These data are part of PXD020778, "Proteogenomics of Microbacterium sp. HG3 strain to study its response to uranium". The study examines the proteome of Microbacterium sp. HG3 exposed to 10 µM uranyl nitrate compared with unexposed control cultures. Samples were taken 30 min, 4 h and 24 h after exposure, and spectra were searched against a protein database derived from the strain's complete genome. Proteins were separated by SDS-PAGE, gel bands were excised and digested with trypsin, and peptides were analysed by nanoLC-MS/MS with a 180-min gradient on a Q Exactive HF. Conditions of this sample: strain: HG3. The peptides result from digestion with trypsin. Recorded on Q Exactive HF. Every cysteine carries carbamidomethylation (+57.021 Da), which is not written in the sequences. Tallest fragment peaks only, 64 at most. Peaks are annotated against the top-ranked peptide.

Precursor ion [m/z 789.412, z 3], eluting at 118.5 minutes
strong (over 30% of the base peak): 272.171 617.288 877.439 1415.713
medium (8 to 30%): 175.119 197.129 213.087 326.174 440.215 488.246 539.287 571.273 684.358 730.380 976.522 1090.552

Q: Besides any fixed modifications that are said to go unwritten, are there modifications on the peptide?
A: Nope.

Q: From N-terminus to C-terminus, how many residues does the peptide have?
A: It has 22 residues.

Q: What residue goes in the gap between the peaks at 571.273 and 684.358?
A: Observed difference: 113.085. Matching residue: leucine or isoleucine (L/I). Residue mass: 113.084.

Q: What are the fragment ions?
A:
175.119 y1
213.087 int PD
272.171 y2
326.174 int IPD
440.215 int PDLN
488.246 y4
571.273 b6
617.288 y5
684.358 b7
730.380 y6
877.439 y7
1090.552 y9
1415.713 y12

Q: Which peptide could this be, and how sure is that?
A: AAVEAELPGIPDLNVFLESEPR
ID confidence: confident, 99%

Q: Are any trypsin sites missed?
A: No.